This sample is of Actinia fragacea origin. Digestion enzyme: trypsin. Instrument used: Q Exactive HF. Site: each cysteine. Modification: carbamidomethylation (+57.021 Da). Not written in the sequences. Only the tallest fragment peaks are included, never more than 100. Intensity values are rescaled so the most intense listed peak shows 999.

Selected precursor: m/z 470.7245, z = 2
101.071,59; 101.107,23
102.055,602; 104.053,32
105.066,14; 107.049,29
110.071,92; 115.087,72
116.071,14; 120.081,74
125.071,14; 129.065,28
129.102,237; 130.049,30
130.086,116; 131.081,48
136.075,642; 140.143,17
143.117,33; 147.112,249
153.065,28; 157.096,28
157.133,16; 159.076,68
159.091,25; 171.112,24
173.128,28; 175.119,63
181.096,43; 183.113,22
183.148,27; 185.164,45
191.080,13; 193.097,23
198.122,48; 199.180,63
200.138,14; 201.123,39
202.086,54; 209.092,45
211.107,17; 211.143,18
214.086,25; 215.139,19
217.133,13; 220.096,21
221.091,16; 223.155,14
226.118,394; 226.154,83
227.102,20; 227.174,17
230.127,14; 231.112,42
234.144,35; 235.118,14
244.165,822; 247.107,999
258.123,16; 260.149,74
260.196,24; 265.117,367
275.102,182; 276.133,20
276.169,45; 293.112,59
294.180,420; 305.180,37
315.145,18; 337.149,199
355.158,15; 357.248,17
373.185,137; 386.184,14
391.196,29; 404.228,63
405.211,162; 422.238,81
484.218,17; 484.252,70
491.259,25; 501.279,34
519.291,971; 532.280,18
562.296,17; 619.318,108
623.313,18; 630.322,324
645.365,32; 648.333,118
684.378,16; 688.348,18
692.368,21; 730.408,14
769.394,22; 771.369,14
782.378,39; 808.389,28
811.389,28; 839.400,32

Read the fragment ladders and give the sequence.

Precursor record: m/z 470.7245 | charge 2+ | neutral mass 939.434 Da.

Take water plus a proton (19.018) as the start and read the y series from the C-terminus:
y1 147.112: +128.094 = K
y2 294.180: +147.068 = F
y3 422.238: +128.058 = Q
y4 519.291: +97.053 = P
y5 648.333: +129.042 = E
y6 811.389: +163.056 = Y
Remaining mass between the last y ion and MH+: 129.05 = E

The matched peptide reads EYEPQFK and has a calculated mass of 939.434 Da.

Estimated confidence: 99%
Annotated peaks:
- 101.071: imm Q
- 101.107: imm K
- 102.055: a1
- 120.081: imm F
- 129.102: y1-H2O
- 130.086: y1-NH3
- 136.075: imm Y
- 147.112: y1
- 198.122: internal-PQ-CO
- 209.092: internal-EP-H2O
- 226.118: internal-PQ
- 227.102: internal-EP
- 260.149: y4++
- 265.117: a2
- 275.102: b2-H2O
- 276.133: internal-QF
- 276.169: y2-H2O
- 293.112: b2
- 294.180: y2
- 337.149: internal-EPQ-H2O
- 355.158: internal-EPQ
- 373.185: internal-PQF
- 404.228: y3-H2O
- 405.211: y3-NH3
- 422.238: y3
- 501.279: y4-H2O
- 519.291: y4
- 630.322: y5-H2O
- 648.333: y5
- 811.389: y6